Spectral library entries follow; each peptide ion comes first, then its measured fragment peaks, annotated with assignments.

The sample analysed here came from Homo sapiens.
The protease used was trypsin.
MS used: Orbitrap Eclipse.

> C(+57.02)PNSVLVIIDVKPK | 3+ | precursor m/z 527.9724
173.129   188
181.540   57
185.165   55 (internal VL-CO)
199.181   102 (internal II-CO)
201.124   227
207.113   120
213.160   49 (internal VL)
227.176   52 (internal II)
228.171   50 (internal VK)
235.108   51
244.166   177 (y2)
308.107   56
336.163   58
342.203   75 (internal IID)
350.224   181 (y6^2)
372.134   45 (b3)
372.261   98 (y3)
385.697   94
389.150   47
395.139   45
406.766   167 (y7^2)
422.721   109
441.271   54 (internal VIID)
442.240   92
456.301   46 (y8^2)
459.166   75 (b4)
471.330   242 (y4)
511.288   46 (internal PNSVL)
521.970   108 (precursor-H2O^3)
536.777   90
540.224   152 (b5-H2O)
558.235   303 (b5)
586.357   829 (y5)
594.292   104
616.793   123
617.291   170
643.324   71 (a6)
653.309   92 (b6-H2O)
654.293   51 (b6-NH3)
658.826   53
667.353   54
671.319   752 (b6)
690.327   245
690.825   508
699.441   1000 (y6)
701.844   50
702.342   105
711.441   56 (y13^2)
725.335   57
731.352   149
733.843   305
734.341   797
742.393   72 (a7)
752.377   130 (b7-H2O)
753.362   51 (b7-NH3)
770.388   776 (b7)
812.525   497 (y7)
844.436   80
883.472   239 (b8)
895.464   58
911.594   133 (y8)
959.463   134
1008.548   45
1072.547   85
Conf.: firm